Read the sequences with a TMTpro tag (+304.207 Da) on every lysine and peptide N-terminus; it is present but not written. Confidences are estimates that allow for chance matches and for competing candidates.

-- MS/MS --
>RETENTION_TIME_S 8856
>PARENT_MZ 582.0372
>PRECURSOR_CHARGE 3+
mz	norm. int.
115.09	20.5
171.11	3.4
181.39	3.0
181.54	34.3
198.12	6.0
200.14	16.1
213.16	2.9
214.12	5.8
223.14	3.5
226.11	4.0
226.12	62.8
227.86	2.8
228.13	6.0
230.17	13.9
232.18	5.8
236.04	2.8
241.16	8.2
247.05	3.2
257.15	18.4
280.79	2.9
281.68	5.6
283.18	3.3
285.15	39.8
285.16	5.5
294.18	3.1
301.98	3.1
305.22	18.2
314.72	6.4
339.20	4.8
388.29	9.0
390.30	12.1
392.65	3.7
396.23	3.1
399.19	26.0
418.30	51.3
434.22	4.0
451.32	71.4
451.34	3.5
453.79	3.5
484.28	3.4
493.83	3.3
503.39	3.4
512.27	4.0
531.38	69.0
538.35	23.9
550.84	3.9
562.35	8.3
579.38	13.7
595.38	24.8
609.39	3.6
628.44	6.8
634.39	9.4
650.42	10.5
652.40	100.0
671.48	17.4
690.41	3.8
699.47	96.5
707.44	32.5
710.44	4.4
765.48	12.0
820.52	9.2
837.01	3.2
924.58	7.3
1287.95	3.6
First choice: ILPAPQLGAQK [secure, 99%]
Modified residues: only the fixed ones | Calculated monoisotopic mass: 1743.0904 Da | Backbone bonds with an ion: 9 of 10 | Source protein: BCAS3 microtubule associated cell migration factor (Bcas3, Q8CCN5) | Neutral mass: 1743.090 Da
Assignments: b4 at 699.47 | y1 at 451.32 | b2 at 531.38 | internal PQ at 226.12 | b1 at 418.30 | y4 at 707.44 | tag ion at 305.22 | a4 at 671.48 | y2 at 579.38 | a1 at 390.30 | y3 at 650.42 | y5 at 820.52 | y2-NH3 at 562.35 | b6 at 924.58 | b3 at 628.44 | internal PQ-CO at 198.12 | y2-NH3^2 at 281.68 | internal PQL at 339.20 | y4-NH3 at 690.41 | internal LG at 171.11 | a2 at 503.39 | internal PQLG at 396.23

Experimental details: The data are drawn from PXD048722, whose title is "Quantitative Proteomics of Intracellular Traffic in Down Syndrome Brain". Material from Mus musculus was analysed. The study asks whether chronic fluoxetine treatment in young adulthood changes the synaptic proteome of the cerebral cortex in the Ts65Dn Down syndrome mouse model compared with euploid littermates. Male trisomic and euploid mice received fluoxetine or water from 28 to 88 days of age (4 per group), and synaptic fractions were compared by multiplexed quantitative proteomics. Sample details: strain: Ts65Dn x B6C3F1 offspring; material: cerebral cortex synaptic fraction; extract: Triton-insoluble synaptic fraction. For digestion, trypsin was used. Instrument = Orbitrap Fusion.